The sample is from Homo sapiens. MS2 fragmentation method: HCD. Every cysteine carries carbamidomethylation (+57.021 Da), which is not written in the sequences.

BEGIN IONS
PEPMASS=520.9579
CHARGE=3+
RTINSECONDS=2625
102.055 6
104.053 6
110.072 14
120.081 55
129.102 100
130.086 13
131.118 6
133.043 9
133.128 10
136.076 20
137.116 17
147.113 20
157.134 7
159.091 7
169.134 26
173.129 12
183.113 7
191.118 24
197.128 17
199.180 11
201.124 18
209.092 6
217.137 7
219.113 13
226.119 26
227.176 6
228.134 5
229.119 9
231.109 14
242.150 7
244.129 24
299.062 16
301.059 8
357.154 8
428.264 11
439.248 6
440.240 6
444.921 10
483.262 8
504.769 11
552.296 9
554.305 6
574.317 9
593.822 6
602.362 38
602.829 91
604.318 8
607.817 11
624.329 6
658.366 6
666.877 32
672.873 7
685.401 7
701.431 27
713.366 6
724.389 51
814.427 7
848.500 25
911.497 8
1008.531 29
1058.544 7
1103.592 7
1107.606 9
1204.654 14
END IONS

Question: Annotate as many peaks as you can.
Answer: imm E = 102.055, imm F = 120.081, y(1)-H2O = 129.102, y(1)-NH3 = 130.086, imm C(cam) = 133.043, y(1) = 147.113, int. PV-CO = 169.134, int. PV = 197.128, a(2) = 201.124, b(2) = 229.119, int. DK = 244.129, y(11)^3 = 444.921, y(12)^3 = 483.262, y(8)^2 = 504.769, y(9)^2 = 554.305, y(10)-H2O^2 = 593.822, y(5) = 602.362, y(10)^2 = 602.829, y(11)-NH3^2 = 658.366, y(11)^2 = 666.877, y(6) = 701.431, b(6) = 713.366, y(12)^2 = 724.389, y(7) = 848.500, y(8) = 1008.531, y(9) = 1107.606, y(10) = 1204.654

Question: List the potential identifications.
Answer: IDKPVCFVGRLEK - 99%